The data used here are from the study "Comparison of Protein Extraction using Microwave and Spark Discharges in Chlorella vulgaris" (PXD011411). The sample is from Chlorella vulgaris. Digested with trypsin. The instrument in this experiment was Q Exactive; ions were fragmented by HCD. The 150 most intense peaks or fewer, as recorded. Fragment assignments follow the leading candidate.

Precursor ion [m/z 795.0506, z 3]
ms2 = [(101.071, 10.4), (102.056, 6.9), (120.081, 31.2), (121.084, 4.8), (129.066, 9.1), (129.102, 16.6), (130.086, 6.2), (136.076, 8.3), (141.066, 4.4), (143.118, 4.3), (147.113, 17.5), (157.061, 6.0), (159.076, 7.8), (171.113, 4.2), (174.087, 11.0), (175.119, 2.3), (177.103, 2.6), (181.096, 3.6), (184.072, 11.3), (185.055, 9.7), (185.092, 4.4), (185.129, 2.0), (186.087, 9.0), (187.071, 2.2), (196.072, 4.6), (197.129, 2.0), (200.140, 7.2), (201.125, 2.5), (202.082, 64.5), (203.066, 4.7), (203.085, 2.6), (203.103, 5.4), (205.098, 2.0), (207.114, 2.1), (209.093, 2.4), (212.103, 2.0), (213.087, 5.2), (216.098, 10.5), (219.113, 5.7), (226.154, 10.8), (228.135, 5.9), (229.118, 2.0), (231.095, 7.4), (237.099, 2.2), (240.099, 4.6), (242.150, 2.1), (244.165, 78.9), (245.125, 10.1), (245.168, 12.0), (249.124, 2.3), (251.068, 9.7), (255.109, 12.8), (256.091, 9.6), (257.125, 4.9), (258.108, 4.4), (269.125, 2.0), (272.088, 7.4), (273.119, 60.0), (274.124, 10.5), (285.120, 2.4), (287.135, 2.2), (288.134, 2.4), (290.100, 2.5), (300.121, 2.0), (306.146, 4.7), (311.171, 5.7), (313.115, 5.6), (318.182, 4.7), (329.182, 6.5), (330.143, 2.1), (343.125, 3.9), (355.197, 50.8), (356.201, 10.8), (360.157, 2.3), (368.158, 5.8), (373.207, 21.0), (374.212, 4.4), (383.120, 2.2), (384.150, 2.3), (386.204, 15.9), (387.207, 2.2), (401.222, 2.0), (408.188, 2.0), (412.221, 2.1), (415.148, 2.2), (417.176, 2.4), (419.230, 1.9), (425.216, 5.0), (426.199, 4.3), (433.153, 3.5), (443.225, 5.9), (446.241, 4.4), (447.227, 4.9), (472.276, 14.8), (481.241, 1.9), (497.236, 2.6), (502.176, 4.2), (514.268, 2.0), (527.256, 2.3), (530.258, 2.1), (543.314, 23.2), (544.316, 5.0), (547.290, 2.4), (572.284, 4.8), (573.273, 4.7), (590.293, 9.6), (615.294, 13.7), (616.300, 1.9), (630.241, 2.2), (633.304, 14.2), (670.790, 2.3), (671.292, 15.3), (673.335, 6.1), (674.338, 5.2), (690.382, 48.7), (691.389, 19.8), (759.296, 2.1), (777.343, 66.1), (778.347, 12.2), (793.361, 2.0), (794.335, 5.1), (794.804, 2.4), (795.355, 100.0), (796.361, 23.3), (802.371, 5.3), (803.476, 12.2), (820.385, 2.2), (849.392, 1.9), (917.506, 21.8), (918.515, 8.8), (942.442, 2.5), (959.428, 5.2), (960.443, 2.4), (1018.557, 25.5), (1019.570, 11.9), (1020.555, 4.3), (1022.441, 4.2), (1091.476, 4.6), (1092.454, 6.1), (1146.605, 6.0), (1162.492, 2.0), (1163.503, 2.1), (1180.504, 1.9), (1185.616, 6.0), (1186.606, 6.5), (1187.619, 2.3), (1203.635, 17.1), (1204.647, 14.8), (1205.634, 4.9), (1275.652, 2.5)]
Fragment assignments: y1 +K at 147.113 | y2 +P at 244.165 | y3 +E at 373.207 | y4 +V at 472.276 | y5 +A at 543.314 | y6 +F at 690.382 | y8 +NI at 917.506 | y9 +T at 1018.557 | y10 +Q at 1146.605 | y11 +G at 1203.635 | b2 +NS at 202.082 | b3 +A at 273.119 | b4 +L at 386.204 | b5 +G at 443.225 | b6 +F at 590.293 | b8 +TE at 820.385 | b10 +SD at 1022.441 | b12 +SA at 1180.504 | y1-18 at 129.102 | y1-17 at 130.086 | y2-18 at 226.154 | y3-18 at 355.197 | y11-18 at 1185.616 | y11-17 at 1186.606 | b2-18 at 184.072 | b2-17 at 185.055 | b3-18 at 255.109 | b3-17 at 256.091 | b5-18 at 425.216 | b5-17 at 426.199 | b6-18 at 572.284 | b7-18 at 673.335 | b8-18 at 802.371 | b11-17 at 1092.454 | b12-18 at 1162.492 | a2 at 174.087 | a3 at 245.125 | internal AG at 129.066 | internal SA-18 at 141.066 | internal LG-28 at 143.118 | internal SA at 159.076 | internal LG at 171.113 | internal GF-28 at 177.103 | internal AL at 185.129 | internal GQ at 186.087 | internal NI-28 at 200.140 | internal VE-28 at 201.125 | internal SD at 203.066 | internal TE-28 at 203.103 | internal GF at 205.098 | internal TE-18 at 213.087 | internal TN at 216.098 | internal FA at 219.113 | internal NI at 228.135 | internal VE at 229.118 | internal TE at 231.095 | internal ALG at 242.150 | internal FT at 249.124 | internal AGQ at 257.125 | internal GQT-18 at 269.125 | internal SDS-18 at 272.088 | internal GQT at 287.135 | internal GFT-18 at 288.134 | internal SDS at 290.100 | internal GFT at 306.146 | internal TNI-18 at 311.171 | internal LGF at 318.182 | internal TNI at 329.182 | internal LGFT at 419.230 | internal TESD at 433.153 | internal NIFA at 446.241 | immonium Q at 101.071 | immonium E at 102.056 | immonium F at 120.081 | immonium F isotope at 121.084 | b2 isotope at 203.085 | y2 isotope at 245.168 | b3 isotope at 274.124 | y3-18 isotope at 356.201 | y3 isotope at 374.212 | b4 isotope at 387.207 | y5 isotope at 544.316 | b7-18 isotope at 674.338 | y6 isotope at 691.389 | y8 isotope at 918.515 | b12-18 isotope at 1163.503 | y11-17 isotope at 1187.619 | y11 isotope at 1204.647
Match: NSALGFTESDSAGQTNIFAVEPK (99%)
PTMs: none
Chemical formula: C103H159N27O38
Theoretical neutral mass: 2382.1339 Da
Cleavages seen: 17 of 22
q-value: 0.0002
Order not shown by the fragments: N1-S2, T7-E8, S9-D10, S11-A12, N16-I17